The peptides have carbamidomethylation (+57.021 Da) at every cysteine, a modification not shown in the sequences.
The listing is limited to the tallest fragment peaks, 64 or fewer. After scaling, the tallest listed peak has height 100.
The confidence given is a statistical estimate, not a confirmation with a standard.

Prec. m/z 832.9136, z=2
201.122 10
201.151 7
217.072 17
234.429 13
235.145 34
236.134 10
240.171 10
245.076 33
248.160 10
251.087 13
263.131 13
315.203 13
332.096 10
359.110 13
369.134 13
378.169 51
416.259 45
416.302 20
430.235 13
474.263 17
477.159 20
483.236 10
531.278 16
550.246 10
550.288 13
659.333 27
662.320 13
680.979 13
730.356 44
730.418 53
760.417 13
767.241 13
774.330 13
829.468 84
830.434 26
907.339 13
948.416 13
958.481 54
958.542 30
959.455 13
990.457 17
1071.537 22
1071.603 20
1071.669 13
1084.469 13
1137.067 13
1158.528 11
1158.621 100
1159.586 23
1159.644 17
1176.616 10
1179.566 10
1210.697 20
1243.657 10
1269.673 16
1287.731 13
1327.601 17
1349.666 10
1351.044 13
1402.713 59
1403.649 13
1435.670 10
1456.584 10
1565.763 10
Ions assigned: y3 +LQR = 416.259, y4 +D = 531.278, y5 +Q = 659.333, y6 +A = 730.356, y7 +V = 829.468, y8 +E = 958.481, y9 +L = 1071.603, y10 +S = 1158.621, y12 +DE = 1402.713, y13 +Y = 1565.763, b2 +VY = 263.131, b3 +D = 378.169, y11-H2O = 1269.673, a2 = 235.145, int. SL = 201.122, int. DE = 245.076, y10 isotope = 1159.644
Best candidate: VYDESLEVAQDLQR 99%
Formula: C71H113N19O27
Theoretical neutral mass: 1663.8053 Da
Bonds covered: 11 of 13
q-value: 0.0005
From protein: peptidylprolyl isomerase (COLO4_19942, A0A1R3J2L8)
Protein positions: 320-333
Measured neutral mass: 1663.813 Da
Order taken from the database: L12-R14

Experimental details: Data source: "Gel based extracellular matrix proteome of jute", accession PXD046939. The sample under study is from Corchorus olitorius. Seedling ECM isolated by grinding, washing, CaCl2 extraction, filtration, concentration and dialysis; 1-D SDS-PAGE, Coomassie staining, in-gel trypsin digestion of bands; Eksigent nanoLC C18 on TripleTOF 6600, positive IDA mode. Recorded for this sample: strain: O-4; material: seedling. The digest was prepared with trypsin. Data were collected on TripleTOF 6600.